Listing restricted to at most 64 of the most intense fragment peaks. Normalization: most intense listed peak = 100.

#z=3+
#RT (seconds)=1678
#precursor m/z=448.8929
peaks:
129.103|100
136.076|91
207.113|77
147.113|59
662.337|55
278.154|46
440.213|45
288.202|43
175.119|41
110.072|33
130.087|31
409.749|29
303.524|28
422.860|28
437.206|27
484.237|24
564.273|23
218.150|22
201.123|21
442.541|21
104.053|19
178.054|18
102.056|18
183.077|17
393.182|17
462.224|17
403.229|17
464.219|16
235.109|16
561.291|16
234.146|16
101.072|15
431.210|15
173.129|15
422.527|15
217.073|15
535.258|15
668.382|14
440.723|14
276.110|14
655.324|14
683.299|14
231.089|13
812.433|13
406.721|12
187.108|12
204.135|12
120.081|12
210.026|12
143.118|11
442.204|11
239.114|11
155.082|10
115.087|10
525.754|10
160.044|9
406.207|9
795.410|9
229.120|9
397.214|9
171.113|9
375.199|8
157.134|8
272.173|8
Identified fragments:
147.113	y1
278.154	y2
393.182	y3
464.219	y4
535.258	y5
129.103	y1-H2O
130.087	y1-NH3
183.077	b2-NH3
525.754	b11-NH3++
101.072	imm(Q)
104.053	imm(M)
110.072	imm(H)
Likeliest peptide: AQTHLTSAAADMK
ID confidence: 90%
Theoretical neutral mass: 1343.6503 Da
Matched intensity: 27%
Protein: Sugar ABC transporter substrate-binding protein (chvE, A0ABT6TLF7)
Position in protein: 233-245
Order not shown by the fragments: A1-A8

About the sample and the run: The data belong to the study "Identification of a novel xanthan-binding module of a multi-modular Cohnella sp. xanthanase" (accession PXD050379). The sample comes from Cohnella sp. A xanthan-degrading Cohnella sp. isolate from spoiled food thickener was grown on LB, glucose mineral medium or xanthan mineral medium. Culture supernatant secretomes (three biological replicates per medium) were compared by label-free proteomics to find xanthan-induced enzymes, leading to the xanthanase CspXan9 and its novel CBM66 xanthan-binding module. Proteins were cut into peptides with trypsin. How were the spectra acquired? On Q Exactive HF, using HCD.